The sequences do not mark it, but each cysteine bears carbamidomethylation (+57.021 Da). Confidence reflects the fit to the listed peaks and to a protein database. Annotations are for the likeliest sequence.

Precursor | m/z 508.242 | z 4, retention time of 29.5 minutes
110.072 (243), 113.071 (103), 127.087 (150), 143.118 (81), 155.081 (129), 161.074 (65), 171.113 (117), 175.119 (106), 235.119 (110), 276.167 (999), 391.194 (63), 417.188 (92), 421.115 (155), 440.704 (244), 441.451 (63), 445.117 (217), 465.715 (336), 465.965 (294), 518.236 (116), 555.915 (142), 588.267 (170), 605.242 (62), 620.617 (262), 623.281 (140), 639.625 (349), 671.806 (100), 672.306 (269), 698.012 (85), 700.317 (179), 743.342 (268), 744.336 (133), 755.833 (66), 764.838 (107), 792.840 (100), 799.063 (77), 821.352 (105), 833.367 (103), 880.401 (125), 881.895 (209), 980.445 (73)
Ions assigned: 175.119 is y1 +R; 276.167 is y2 +T; 391.194 is y3 +D; 672.306 is y6 +SGH; 743.342 is y7 +A; 880.401 is y8 +H; 440.704 is y8++; 623.281 is y11++ +PMH; 671.806 is y12++ +P; 700.317 is y13++ +G; 764.838 is y14++ +Q[Deamidated]; 833.367 is y15++ +H; 555.915 is y15+++; 881.895 is y16++ +P; 588.267 is y16+++; 441.451 is y16++++; 620.617 is y17+++ +P; 465.715 is y17++++; 639.625 is y18+++ +G; 171.113 is b2 +LG; 755.833 is y14-H2O++; 143.118 is a2; 127.087 is GP-CO internal; 155.081 is GP internal; 235.119 is PH internal; 518.236 is PPHQ[Deamidated]G internal; 110.072 is imm H; 465.965 is y17++++ isotope
Peptide: LGPPHQ[Deamidated]GPPMHHASGHDTR, probability 0.99
Intensity explained: 81%
Backbone bonds with an ion: 14 of 18
Source protein: Cleavage stimulation factor subunit 2 tau variant (CSTF2T, Q9H0L4)
Location: 355-373
Measured neutral mass: 2028.939 Da
Order not fixed by the main ion series: P9-H11, S14-H16

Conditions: Sample source (organism): Homo sapiens. Fragmentation technique: HCD.